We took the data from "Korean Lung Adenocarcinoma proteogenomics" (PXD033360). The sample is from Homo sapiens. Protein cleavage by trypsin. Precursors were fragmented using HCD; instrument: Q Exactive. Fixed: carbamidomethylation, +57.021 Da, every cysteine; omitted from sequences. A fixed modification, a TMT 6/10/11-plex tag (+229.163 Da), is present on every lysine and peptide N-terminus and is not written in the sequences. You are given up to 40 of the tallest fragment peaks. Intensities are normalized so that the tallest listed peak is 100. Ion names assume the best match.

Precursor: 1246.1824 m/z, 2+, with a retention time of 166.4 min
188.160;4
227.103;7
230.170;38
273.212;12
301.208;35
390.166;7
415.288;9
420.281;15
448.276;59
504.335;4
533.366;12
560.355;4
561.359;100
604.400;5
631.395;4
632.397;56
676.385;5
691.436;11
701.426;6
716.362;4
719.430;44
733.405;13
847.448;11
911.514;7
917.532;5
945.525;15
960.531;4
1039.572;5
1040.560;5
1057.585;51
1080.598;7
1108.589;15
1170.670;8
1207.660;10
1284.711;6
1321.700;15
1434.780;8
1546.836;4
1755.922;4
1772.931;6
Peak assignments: 504.335 is y2 +KQ, 676.385 is y4 +N[Deamidated]G, 733.405 is y5 +G, 847.448 is y6 +N, 960.531 is y7 +I, 1057.585 is y8 +P, 1170.670 is y9 +L, 1284.711 is y10 +N, 1546.836 is y12 +YV, 1772.931 is y14 +PE, 301.208 is b1 +A, 448.276 is b2 +F, 561.359 is b3 +L, 632.397 is b4 +A, 719.430 is b5 +S, 945.525 is b7 +PE, 1108.589 is b8 +Y, 1207.660 is b9 +V, 1321.700 is b10 +N, 1434.780 is b11 +L, 1040.560 is y8-NH3, 1755.922 is y14-NH3, 701.426 is b5-H2O, 273.212 is a1, 420.281 is a2, 533.366 is a3, 604.400 is a4, 691.436 is a5, 917.532 is a7, 1080.598 is a8, 227.103 is int PE, 390.166 is int PEY, 415.288 is int GK, 716.362 is int PEYVNL, 230.170 is intact tag
Ranking:
1) AFLASPEYVNLPINGN[Deamidated]GKQ (prob. 80%)
2) anything else (prob. 20%)
Observed mass: 2490.350 Da